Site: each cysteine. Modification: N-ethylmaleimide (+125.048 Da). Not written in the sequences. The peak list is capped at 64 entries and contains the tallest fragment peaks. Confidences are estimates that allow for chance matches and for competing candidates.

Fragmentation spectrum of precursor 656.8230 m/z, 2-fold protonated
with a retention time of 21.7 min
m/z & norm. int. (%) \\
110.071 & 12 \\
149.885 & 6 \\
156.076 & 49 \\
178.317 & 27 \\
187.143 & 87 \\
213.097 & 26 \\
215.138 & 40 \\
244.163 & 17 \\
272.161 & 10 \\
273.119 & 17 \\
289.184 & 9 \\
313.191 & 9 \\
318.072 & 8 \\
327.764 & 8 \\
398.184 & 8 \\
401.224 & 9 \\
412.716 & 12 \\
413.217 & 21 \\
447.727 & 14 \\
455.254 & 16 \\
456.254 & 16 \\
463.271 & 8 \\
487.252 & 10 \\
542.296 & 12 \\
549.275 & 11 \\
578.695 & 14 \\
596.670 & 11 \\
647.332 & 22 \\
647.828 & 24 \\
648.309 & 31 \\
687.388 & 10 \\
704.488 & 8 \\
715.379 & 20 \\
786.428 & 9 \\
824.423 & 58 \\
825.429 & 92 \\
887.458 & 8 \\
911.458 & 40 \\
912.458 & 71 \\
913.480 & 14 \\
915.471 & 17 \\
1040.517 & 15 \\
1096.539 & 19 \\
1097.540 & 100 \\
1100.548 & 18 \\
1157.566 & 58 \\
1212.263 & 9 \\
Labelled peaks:
mz,ion
110.071,imm. H
156.076,y1
213.097,y2
398.184,y4
647.828,p-18^2
648.309,p-17^2
687.388,a6
715.379,b6
786.428,b7
915.471,b8
1100.548,b10
1157.566,b11
Peptide candidates:
1. RQPYAVAENAGH (confidence 75%)

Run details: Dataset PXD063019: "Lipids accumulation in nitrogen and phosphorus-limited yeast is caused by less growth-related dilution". Organisms in this study: Yarrowia lipolytica and Rhodotorula toruloides. Recorded for this sample: strain: IFO0880; material: cells; method: label-free data-dependent acquisition, Orbitrap Fusion Lumos. Digest: trypsin. The fragments were produced by HCD.